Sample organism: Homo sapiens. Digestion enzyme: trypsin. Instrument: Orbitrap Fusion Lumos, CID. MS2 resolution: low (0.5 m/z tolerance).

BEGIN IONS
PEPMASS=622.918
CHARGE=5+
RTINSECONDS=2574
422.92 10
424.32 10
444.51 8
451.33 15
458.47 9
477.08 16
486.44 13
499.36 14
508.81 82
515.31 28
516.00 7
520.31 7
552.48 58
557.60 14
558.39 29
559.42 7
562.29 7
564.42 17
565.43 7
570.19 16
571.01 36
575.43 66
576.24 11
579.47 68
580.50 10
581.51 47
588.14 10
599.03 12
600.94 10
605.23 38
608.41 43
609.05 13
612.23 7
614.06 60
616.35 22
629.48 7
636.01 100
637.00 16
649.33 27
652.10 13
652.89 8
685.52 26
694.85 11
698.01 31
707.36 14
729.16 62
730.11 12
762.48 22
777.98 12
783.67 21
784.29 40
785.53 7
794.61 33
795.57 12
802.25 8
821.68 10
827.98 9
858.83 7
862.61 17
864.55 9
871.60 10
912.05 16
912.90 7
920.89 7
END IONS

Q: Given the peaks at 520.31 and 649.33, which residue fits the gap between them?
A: The gap is 129.02, which matches glutamate (E), residue mass 129.04.

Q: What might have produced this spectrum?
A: {"(tmtpro)-SQEIDDHQHEMSVLQNAHQQK(tmtpro)": "very strong, 99%"}

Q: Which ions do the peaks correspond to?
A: y1 = 451.33 | y2 = 579.47 | y5 2+ = 458.47 | y8 2+ = 636.01 | y10 2+ = 729.16 | y11 2+ = 794.61 | b2 = 520.31 | b3 = 649.33 | b8 2+ = 629.48 | b9 2+ = 698.01 | b10 3+ = 508.81 | b11 2+ = 827.98 | b11 3+ = 552.48 | b12 2+ = 871.60 | b12 3+ = 581.51 | b13 2+ = 920.89 | y2-NH3 = 562.29 | y3 or y15 3+ = 707.36 | b4 or b10 2+ = 762.48 | y2 M+1 = 580.50

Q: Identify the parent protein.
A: Thyroid receptor-interacting protein 11 (TRIP11, Q15643), residues 226 to 246.

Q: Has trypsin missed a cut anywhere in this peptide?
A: Count: 0.

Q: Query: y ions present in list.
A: y1, y2, y5, y8, y10 and y11.

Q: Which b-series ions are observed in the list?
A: b2, b3, b8, b9, b10, b11, b12 and b13.